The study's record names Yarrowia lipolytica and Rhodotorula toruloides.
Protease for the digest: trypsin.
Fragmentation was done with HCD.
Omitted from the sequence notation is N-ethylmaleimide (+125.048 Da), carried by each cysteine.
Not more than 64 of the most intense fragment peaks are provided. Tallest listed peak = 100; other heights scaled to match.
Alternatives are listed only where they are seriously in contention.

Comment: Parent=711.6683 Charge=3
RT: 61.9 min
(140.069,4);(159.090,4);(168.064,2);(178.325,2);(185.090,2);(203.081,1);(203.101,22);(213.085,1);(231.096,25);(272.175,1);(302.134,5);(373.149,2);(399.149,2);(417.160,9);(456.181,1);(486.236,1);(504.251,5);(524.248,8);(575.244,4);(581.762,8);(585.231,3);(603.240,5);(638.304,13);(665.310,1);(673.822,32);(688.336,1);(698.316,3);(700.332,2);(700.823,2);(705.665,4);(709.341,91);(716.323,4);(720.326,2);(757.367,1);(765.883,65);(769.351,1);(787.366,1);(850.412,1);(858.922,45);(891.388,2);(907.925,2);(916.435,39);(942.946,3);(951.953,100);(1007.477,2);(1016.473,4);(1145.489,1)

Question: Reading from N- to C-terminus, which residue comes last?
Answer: The residue is arginine (R).

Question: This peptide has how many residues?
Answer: A total of 21 residues.

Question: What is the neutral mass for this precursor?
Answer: The neutral mass is 2131.983 Da, from (m/z − 1.00728) × 3.

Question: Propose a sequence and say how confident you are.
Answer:
1. TEADWLAAIDRGNSEGGASGR | firm

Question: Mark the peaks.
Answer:
159.090 imm(W)
203.101 a2
213.085 b2-H2O
231.096 b2
302.134 b3
373.149 internal ADW
399.149 b4-H2O
417.160 b4
486.236 y6-H2O
504.251 y6
524.248 y11++
575.244 a5
581.762 y12++
585.231 b5-H2O
603.240 b5
638.304 y13++
665.310 y14-NH3++
673.822 y14++
698.316 b6-H2O
700.332 y15-H2O++
700.823 y15-NH3++
705.665 p-H2O+++
709.341 y15++
716.323 b6
720.326 y8
757.367 y16-NH3++
765.883 y16++
769.351 b7-H2O
787.366 b7
850.412 y17-NH3++
858.922 y17++
891.388 y10
916.435 y18++
942.946 y19-H2O++
951.953 y19++
1007.477 y20-H2O++
1016.473 y20++
1145.489 y12-NH3

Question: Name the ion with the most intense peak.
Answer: At m/z 951.953: y19++, corresponding to the last 19 residues (ADWLAAIDRGNSEGGASGR), charge 2+.

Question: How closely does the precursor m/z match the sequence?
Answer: m/z (calc) = 711.6700; error = -2.4 ppm.

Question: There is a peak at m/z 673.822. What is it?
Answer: Identity of m/z 673.822: y14++ - the last 14 residues (AIDRGNSEGGASGR), charge 2+.